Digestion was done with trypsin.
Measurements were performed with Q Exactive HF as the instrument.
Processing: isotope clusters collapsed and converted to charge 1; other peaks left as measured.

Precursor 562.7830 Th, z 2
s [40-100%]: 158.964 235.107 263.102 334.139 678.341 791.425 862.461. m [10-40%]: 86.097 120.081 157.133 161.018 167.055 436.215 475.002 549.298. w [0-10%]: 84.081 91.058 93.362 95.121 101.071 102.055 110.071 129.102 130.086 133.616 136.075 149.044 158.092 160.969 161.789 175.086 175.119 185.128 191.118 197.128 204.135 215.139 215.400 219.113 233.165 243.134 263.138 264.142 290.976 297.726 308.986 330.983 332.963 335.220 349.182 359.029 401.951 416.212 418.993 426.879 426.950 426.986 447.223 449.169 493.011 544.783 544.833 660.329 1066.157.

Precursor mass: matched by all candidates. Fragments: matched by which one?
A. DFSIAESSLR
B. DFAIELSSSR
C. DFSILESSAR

Candidate B. In terms of matched b and y ions, the counts are 3 for A, 10 for B and 3 for C.

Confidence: 99%
Peak labels:
- 175.119: y1
- 349.182: y3
- 436.215: y4
- 549.298: y5
- 678.341: y6
- 791.425: y7
- 862.461: y8
- 263.102: b2
- 334.139: b3
- 447.223: b4
- 158.092: y1-NH3
- 660.329: y6-H2O
- 235.107: a2
- 157.133: AI-CO internal
- 185.128: AI internal
- 191.118: FA-CO internal
- 215.139: IE-CO internal
- 219.113: FA internal
- 243.134: IE internal
- 86.097: imm(L/I)
- 102.055: imm(E)
- 120.081: imm(F)